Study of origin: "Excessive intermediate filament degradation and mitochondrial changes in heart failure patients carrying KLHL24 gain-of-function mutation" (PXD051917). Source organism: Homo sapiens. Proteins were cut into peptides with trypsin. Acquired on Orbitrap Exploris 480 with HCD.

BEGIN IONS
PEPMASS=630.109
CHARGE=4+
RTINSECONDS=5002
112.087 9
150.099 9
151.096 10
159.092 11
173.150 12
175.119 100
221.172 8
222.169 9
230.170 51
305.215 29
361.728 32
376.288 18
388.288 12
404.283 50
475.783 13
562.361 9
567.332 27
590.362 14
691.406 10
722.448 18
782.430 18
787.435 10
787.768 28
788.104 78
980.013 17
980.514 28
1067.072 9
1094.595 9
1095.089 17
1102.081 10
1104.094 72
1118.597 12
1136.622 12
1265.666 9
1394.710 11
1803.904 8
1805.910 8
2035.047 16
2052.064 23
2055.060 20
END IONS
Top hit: (+304.21)-VWTK(+304.21)EEGELDK(+304.21)DR 99%
Modified residues: a TMTpro tag on the N-terminus, a TMTpro tag on K4 and a TMTpro tag on K11
Elemental formula: C93[13C]21H184N22[15N]6O34
Monoisotopic mass: 2516.4056 Da
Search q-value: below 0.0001
Fragment ions:
- 112.087: immonium R-NH3
- 159.092: immonium W
- 175.119: y1+
- 305.215: intact tag
- 361.728: y3++
- 376.288: a1+
- 404.283: b1+
- 475.783: y5++
- 562.361: b4++
- 590.362: b2+
- 691.406: b3+
- 722.448: y3+
- 1136.622: y7+
- 1265.666: y8+
- 1394.710: y9+